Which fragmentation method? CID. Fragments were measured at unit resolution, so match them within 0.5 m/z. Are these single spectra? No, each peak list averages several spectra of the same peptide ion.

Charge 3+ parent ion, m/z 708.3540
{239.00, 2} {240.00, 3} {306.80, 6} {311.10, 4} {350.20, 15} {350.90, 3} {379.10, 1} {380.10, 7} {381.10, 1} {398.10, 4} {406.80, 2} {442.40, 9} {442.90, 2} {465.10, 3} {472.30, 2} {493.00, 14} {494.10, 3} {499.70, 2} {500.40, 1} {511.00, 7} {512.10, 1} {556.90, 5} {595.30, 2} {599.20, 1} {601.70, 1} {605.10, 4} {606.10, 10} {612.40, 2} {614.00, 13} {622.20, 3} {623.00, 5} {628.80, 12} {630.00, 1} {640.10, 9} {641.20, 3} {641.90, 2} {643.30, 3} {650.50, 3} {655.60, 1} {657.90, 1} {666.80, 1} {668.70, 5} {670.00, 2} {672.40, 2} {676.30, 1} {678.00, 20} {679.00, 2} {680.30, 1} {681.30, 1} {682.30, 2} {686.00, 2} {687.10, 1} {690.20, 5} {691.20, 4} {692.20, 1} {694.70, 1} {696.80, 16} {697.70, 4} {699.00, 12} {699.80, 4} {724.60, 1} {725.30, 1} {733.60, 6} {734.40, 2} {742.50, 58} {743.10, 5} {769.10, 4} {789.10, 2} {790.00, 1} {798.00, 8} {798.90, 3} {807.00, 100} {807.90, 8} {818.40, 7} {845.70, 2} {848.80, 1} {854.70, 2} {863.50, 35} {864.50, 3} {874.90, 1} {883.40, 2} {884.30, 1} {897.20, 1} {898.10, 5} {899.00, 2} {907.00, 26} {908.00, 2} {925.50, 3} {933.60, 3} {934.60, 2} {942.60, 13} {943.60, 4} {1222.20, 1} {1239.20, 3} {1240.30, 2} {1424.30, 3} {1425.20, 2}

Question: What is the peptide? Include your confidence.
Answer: Q[Gln->pyro-Glu]QASLEEQNNDALSPAIRR (very strong, 99%)

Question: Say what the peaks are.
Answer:
- y6, 699.00
- y6++, 350.20
- y7++, 406.80
- y8++, 442.40
- y9++, 499.70
- y10++, 556.90
- y11++, 614.00
- y12++, 678.00
- y13++, 742.50
- y14++, 807.00
- y15++, 863.50
- y16++, 907.00
- y17++, 942.60
- y17+++, 628.80
- b2, 240.00
- b3, 311.10
- b4, 398.10
- b5, 511.00
- b6, 640.10
- b7, 769.10
- b13, 1424.30
- y14-H2O++, 798.00
- b4-H2O, 380.10
- b5-H2O, 493.00
- b4-H2O M+1, 381.10
- b5 M+1, 512.10
- b6 M+1, 641.20
- b13 M+1, 1425.20

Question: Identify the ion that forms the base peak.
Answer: m/z 807.00 represents y14++, namely the last 14 residues (EEQNNDALSPAIRR), charge 2+.

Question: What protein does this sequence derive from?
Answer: Dihydrolipoyllysine-residue succinyltransferase component of 2-oxoglutarate dehydrogenase complex (sucB, P0AFG6), residues 102 to 120.

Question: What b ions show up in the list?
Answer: b2, b3, b4, b5, b6, b7 and b13.